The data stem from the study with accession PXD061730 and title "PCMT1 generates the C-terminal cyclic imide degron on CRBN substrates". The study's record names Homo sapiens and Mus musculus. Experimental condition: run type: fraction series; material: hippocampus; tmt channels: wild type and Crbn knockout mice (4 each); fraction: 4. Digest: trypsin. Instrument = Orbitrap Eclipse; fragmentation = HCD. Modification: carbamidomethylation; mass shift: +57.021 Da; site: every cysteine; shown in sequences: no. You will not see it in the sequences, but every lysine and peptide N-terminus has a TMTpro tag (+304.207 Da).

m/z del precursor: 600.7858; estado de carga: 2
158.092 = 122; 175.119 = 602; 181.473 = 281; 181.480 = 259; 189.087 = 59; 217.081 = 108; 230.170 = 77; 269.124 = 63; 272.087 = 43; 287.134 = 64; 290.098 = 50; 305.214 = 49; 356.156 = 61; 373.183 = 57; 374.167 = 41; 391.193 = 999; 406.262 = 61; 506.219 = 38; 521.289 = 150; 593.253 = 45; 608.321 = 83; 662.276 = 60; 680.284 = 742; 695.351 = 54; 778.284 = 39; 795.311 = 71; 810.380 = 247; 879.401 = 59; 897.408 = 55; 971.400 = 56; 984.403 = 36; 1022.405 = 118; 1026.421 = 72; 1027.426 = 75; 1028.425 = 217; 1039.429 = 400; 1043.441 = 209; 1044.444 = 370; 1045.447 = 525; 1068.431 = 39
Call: TN(+0.98)SSDSER (confidence 0.99)
Chemical formula: C40[13C]7H78N12[15N]2O22 | Theoretical neutral mass: 1199.5591 Da | Precursor error: -1.7 ppm | Bonds covered: 7 of 7 | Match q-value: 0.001
Peak annotations: y1+ 175.119, y3+ 391.193, y4+ 506.219, y5+ 593.253, y6+ 680.284, y7+ 795.311, b1+ 406.262, b2+ 521.289, b3+ 608.321, b4+ 695.351, b5+ 810.380, b6+ 897.408, y1-NH3+ 158.092, y2-NH3+ 287.134, y3-H2O+ 373.183, y3-NH3+ 374.167, y6-H2O+ 662.276, y7-NH3+ 778.284, b6-H2O+ 879.401, internal-SE-CO 189.087, internal-SE 217.081, internal-N(+0.98)SS-H2O 272.087, internal-N(+0.98)SS 290.098, cleaved tag 305.214